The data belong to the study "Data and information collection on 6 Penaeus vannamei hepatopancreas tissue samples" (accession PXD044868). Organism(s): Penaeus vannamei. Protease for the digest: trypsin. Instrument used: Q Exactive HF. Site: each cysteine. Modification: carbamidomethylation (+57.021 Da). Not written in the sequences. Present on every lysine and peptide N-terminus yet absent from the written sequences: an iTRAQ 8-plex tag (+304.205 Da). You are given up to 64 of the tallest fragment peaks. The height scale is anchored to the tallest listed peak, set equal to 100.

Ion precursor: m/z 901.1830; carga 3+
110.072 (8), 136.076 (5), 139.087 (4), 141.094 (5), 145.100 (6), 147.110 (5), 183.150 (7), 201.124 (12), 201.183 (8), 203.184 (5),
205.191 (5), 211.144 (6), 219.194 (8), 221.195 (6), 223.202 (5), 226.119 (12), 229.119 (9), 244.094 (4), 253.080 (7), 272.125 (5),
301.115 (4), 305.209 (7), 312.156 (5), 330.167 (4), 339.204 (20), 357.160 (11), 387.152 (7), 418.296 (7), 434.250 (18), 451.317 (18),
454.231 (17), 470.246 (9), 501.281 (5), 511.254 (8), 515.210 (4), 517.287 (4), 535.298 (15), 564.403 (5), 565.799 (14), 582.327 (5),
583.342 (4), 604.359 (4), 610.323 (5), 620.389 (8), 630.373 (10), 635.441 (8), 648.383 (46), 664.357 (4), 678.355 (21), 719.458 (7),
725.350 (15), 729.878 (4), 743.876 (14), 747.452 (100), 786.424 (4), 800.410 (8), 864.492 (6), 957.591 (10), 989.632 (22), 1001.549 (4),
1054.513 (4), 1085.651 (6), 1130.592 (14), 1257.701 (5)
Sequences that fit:
* LGFAGNHEPQMIIPSAVAIK (99%)
PTMs: only the fixed ones; Chemical formula: C109[13C]14H201N31[15N]2O32S; Precursor mass error: +0.9 ppm; Bonds covered: 11 of 19; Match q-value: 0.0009; Protein: Actin-related protein 3 (C7M84_008669, A0A423T941); Taxon: Penaeus vannamei; Measured neutral mass: 2700.527 Da; Order not shown by the fragments: G2-N6, P9-Q10, P14-V17
Ions assigned: 989.632 (y7); 678.355 (b10 2+); 451.317 (y1); 1130.592 (b8); 565.799 (b8 2+); 743.876 (b11 2+); 357.160 (int. PQM); 470.246 (int. PQMI); 110.072 (imm H); 800.410 (b12 2+); 635.441 (y3); 418.296 (b1); 864.492 (b6); 564.403 (y2); 501.281 (b7 2+); 1001.549 (b7)